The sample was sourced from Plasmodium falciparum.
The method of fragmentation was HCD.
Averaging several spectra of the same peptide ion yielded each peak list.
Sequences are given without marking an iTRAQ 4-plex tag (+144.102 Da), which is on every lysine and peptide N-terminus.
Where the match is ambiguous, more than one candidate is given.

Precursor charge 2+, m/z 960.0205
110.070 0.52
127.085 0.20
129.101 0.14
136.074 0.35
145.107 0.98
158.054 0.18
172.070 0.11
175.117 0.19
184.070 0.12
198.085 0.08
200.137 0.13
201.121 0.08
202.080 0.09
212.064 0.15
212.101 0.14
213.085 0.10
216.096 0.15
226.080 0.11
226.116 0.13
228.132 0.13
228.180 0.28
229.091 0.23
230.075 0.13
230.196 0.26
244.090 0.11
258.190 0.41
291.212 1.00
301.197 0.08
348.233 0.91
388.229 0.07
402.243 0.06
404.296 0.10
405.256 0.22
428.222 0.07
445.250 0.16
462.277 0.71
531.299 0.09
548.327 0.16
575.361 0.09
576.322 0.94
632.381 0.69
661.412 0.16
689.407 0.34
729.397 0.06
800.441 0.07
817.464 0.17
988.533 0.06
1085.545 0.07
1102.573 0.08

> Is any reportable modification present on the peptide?
Negative.

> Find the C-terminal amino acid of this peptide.
It is lysine (K).

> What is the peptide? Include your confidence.
LFGNLQGNNANGINGK, probability 99%

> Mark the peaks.
145.107: intact tag, 172.070: int GN, 200.137: int NL-CO, 228.132: int NL, 229.091: int NN, 230.196: a1, 258.190: b1, 291.212: y1, 348.233: y2, 405.256: b2, 445.250: y3-NH3, 462.277: b3, 548.327: a4, 575.361: y4, 576.322: b4, 632.381: y5, 661.412: a5, 689.407: b5, 800.441: b6-NH3, 817.464: b6, 988.533: b8, 1085.545: b9-NH3, 1102.573: b9

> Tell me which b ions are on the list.
b1, b2, b3, b4, b5, b6, b8 and b9.